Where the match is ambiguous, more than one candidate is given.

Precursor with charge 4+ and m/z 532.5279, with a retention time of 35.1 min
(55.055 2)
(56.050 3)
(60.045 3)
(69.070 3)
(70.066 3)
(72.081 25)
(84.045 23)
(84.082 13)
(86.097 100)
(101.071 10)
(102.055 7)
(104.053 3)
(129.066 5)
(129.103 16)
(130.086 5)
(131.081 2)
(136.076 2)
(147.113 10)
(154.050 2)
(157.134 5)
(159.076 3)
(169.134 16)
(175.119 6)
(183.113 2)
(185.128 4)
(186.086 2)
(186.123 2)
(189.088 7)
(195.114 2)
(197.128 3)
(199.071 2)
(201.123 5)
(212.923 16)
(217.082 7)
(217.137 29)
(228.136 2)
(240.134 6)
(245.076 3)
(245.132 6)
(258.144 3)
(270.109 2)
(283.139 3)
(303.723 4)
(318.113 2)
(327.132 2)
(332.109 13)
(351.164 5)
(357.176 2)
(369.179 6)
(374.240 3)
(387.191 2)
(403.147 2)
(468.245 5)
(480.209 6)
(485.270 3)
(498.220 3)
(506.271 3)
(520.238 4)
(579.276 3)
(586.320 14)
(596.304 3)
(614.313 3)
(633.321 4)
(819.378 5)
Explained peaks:
- 147.113: y1
- 374.240: y3
- 245.132: y4 2+
- 586.320: y5
- 258.144: b2
- 387.191: b3
- 614.313: b5
- 129.103: y1-H2O
- 130.086: y1-NH3
- 240.134: b2-H2O
- 369.179: b3-H2O
- 468.245: b4-H2O
- 596.304: b5-H2O
- 102.055: a1
- 131.081: int(AS-CO)
- 157.134: int(LA-CO)
- 159.076: int(AS)
- 185.128: int(LA)
- 186.123: int(GK)
- 189.088: int(SE-CO)
- 199.071: int(SE-H2O)
- 217.082: int(SE)
- 228.136: int(VQ)
- 245.076: int(ED)
- 327.132: int(PDN)
- 332.109: int(SED)
- 357.176: int(EVQ)
- 403.147: int(ASED)
- 485.270: int(KEVQ)
- 60.045: imm(S)
- 70.066: imm(P)
- 72.081: imm(V)
- 84.045: imm(E-H2O)
- 84.082: imm(K-NH3)
- 86.097: imm(L/I)
- 101.071: imm(Q)
Leading candidate: EKEVQLASEDLNGKPDNIK - high
Mods: none
Formula: C90H151N25O34
Bonds covered: 7 of 18
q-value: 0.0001
Source protein: Elongation factor Ts (tsf, A0A3F3GZQ5)
Position in protein: 206-224
Organism: Fructobacillus tropaeoli
Order not fixed by the main ion series: E1-K2, V4-Q5, L6-K14, N17-I18

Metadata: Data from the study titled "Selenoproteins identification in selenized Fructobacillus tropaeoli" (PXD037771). Taxon: Fructobacillus tropaeoli. The study examines how the lactic acid bacterium Fructobacillus tropaeoli CRL 2034 makes selenoproteins. Cells were grown with 0 or 5 ppm selenium, and their cell-free extracts were separated by size-exclusion chromatography with selenium detection by ICP-MS. The main selenium peak was then digested and analysed by shotgun proteomics. Experimental condition: strain: CRL 2034; material: cell-free extract; medium: MRSf; time: 24 h growth; extract: size-exclusion chromatography selenium peak fraction, trypsin digest. Digestion enzyme: trypsin. Peptides were fragmented with HCD and the spectra were recorded on Q Exactive HF.